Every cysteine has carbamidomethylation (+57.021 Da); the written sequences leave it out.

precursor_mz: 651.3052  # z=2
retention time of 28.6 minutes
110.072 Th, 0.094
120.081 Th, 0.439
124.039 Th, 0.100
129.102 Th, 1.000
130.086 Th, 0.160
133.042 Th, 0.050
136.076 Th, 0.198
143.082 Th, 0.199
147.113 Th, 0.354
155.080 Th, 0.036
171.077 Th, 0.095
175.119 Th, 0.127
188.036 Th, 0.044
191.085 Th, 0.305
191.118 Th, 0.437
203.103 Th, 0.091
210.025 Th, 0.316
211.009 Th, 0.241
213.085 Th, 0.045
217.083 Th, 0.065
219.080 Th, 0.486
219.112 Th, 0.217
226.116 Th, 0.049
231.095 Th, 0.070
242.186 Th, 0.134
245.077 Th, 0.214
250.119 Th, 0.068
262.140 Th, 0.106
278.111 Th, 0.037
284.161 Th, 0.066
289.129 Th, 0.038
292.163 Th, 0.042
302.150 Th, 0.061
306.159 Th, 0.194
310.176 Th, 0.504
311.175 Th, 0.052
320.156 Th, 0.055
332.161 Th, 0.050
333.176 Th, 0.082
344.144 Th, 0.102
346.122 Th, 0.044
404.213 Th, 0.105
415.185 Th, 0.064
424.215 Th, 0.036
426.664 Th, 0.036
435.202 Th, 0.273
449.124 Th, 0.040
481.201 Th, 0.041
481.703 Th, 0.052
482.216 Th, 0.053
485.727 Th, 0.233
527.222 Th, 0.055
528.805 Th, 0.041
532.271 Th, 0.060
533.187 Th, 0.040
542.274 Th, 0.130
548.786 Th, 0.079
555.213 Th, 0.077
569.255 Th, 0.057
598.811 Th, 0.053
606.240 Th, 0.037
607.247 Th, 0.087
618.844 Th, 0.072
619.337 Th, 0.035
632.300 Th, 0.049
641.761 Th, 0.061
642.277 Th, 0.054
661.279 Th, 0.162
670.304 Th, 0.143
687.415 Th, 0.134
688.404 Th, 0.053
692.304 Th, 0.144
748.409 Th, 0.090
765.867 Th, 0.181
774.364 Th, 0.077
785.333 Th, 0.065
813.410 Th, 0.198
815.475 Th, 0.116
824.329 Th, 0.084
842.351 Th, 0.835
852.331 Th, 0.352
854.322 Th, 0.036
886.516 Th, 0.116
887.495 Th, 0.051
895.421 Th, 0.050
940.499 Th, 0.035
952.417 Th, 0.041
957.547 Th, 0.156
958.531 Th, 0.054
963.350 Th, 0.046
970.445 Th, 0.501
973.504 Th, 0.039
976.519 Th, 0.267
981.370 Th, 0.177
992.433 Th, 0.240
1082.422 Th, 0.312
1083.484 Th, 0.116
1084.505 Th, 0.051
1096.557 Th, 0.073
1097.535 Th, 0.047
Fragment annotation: {"y1-H2O": 129.102, "y1-NH3": 130.086, "immonium Y": 136.076, "y1": 147.113, "a2": 191.085, "b2": 219.080, "y2-H2O": 292.163, "y2": 310.176, "b3": 332.161, "y9++": 485.727, "y10++": 542.274, "y5": 569.255, "b6": 632.300, "y6": 670.304, "y7": 785.333, "y8": 842.351, "y9": 970.445, "b10": 992.433}
Top candidate: SMIKGDTSGDYK
Est. probability: 0.99
Alternatives: none close
Modified residues: none
Precursor mass error: -0.8 ppm
Protein match: Annexin A5 (ANXA5, P08758)
Species: Homo sapiens

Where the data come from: The sample is from Homo sapiens. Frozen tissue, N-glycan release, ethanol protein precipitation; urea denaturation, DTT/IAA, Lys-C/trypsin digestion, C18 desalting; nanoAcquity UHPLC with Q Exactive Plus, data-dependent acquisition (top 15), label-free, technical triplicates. The sample: material: lung tissue; clinical group: lung adenocarcinoma tumor; method: nanoLC-MS/MS, Q Exactive Plus, data-dependent, label-free. Fragmented by HCD.